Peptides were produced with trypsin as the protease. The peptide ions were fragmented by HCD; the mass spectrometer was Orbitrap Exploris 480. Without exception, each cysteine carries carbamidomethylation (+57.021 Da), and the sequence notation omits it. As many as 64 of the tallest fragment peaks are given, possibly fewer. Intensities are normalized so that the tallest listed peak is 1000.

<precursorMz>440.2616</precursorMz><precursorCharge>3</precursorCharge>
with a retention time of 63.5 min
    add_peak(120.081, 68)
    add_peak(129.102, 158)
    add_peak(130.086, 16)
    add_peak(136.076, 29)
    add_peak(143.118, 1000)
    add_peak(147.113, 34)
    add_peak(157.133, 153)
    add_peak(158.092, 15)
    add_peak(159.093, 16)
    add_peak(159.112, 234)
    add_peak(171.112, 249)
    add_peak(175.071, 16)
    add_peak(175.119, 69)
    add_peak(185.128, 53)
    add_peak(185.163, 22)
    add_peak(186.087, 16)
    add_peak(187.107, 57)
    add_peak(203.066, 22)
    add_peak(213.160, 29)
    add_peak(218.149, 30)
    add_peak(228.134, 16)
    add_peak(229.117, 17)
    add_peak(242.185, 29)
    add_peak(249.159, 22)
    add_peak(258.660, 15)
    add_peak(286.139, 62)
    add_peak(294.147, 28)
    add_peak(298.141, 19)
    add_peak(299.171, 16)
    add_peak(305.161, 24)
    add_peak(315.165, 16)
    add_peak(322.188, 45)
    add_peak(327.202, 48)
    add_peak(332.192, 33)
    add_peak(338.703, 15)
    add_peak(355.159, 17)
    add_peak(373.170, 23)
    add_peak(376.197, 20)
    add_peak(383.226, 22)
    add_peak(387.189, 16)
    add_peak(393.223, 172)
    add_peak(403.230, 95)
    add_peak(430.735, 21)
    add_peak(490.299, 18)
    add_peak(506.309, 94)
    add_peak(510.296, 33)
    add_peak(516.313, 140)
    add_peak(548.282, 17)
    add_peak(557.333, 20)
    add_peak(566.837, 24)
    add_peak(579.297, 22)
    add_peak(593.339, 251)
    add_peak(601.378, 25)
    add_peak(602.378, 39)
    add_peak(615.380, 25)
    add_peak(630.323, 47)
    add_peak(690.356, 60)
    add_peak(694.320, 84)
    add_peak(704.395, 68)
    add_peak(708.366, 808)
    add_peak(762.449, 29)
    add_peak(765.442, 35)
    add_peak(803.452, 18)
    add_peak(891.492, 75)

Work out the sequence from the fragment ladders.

The precursor ion (m/z 440.2616, charge 3+) has a neutral mass of 1317.763 Da.

With water plus a proton (19.018) as the starting point, the y ladder from the C-terminus reads:
y1 147.113: +128.095 = K
y2 218.149: +71.036 = A
y3 332.192: +114.043 = N
y4 403.230: +71.038 = A
y5 516.313: +113.083 = L/I
y6 615.380: +99.067 = V
y7 762.449: +147.069 = F
y8 891.492: +129.043 = E
The last y ion falls 427.28 short of MH+, which corresponds to residues left unassigned

Start at 1.007 (a proton) and follow the b series from the N-terminus:
b2 187.107: +186.100 = tentatively S + V, order unknown
b? 557.333: +370.226 = residues left unassigned
b? 704.395: +147.062 = F

Between the cleavages of b 187.107 and y 891.492, by the precursor mass: 241.18 = tentatively K + L/I, order unknown

From these steps alone: <186.100><241.18>EFVLANAK. Any L could be I.

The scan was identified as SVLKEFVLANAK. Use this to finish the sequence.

The gap of 186.100 is SV, calculated 186.100.
The gap of 241.18 is LK, calculated 241.179.
The whole peptide comes to 1317.766 Da, against 1317.763 measured.

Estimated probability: 0.99
Assigned peaks: a2 (159.11), y1-H2O (129.10), y5 (516.31), y4 (403.23), y8 (891.49), immonium F (120.08), b6 (704.40), b2 (187.11), y1 (147.11), y3 (332.19), y9^2+ (510.30), y2 (218.15), y7 (762.45), y6 (615.38), y10^2+ (566.84), b5 (557.33), y1-NH3 (130.09), y3-NH3 (315.17), int(LAN) (299.17), y5^2+ (258.66)
Probable second peptide in the scan: GIDSLAFR (2+), giving b2 (171.11), y1 (175.12), b3 (286.14), y2 (322.19), b4 (373.17), y3 (393.22), y4 (506.31), y5 (593.34), y6 (708.37)